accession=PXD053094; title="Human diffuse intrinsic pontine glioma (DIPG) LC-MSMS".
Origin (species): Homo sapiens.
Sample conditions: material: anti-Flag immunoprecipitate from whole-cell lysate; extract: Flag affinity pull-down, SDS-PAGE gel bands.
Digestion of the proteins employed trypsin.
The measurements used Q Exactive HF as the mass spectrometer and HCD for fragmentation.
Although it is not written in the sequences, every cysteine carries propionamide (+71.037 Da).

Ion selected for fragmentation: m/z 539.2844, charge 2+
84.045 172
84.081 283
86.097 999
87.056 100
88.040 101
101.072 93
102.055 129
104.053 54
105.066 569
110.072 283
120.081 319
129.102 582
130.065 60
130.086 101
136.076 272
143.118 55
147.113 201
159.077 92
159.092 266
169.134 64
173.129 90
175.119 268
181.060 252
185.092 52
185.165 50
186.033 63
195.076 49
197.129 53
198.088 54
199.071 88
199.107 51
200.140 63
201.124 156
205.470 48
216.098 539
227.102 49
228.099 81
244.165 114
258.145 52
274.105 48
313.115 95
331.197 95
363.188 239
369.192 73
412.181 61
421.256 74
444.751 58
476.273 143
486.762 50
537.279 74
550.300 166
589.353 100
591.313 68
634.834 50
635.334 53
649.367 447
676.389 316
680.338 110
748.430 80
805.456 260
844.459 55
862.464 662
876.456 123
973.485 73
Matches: {"SQWSLLSEK": "almost certain"}
Modifications: none
Elemental formula: C48H76N12O16
Calculated mass: 1076.5502 Da
Protein: Histone-lysine N-methyltransferase NSD2 (NSD2, O96028)
Residues: 489-497
Neutral mass: 1076.554 Da
Fragment matches:
84.045 172 E-H2O immonium
84.081 283 K-NH3 immonium
86.097 999 L/I immonium
87.056 100 n/a
88.040 101 n/a
101.072 93 Q immonium
102.055 129 E immonium
104.053 54 n/a
105.066 569 n/a
110.072 283 n/a
120.081 319 n/a
129.102 582 y_1-H2O
130.065 60 n/a
130.086 101 y_1-NH3
136.076 272 n/a
143.118 55 n/a
147.113 201 y_1
159.077 92 n/a
159.092 266 W immonium
169.134 64 n/a
173.129 90 n/a
175.119 268 n/a
181.060 252 n/a
185.092 52 n/a
185.165 50 n/a
186.033 63 n/a
195.076 49 n/a
197.129 53 n/a
198.088 54 b_2-H2O
199.071 88 b_2-NH3
199.107 51 n/a
200.140 63 n/a
201.124 156 n/a
205.470 48 n/a
216.098 539 b_2
227.102 49 n/a
228.099 81 n/a
244.165 114 n/a
258.145 52 y_2-H2O
274.105 48 n/a
313.115 95 n/a
331.197 95 n/a
363.188 239 y_3
369.192 73 n/a
412.181 61 n/a
421.256 74 n/a
444.751 58 n/a
476.273 143 y_4
486.762 50 y_8-H2O++
537.279 74 n/a
550.300 166 n/a
589.353 100 y_5
591.313 68 n/a
634.834 50 n/a
635.334 53 n/a
649.367 447 n/a
676.389 316 y_6
680.338 110 n/a
748.430 80 n/a
805.456 260 n/a
844.459 55 y_7-H2O
862.464 662 y_7
876.456 123 n/a
973.485 73 n/a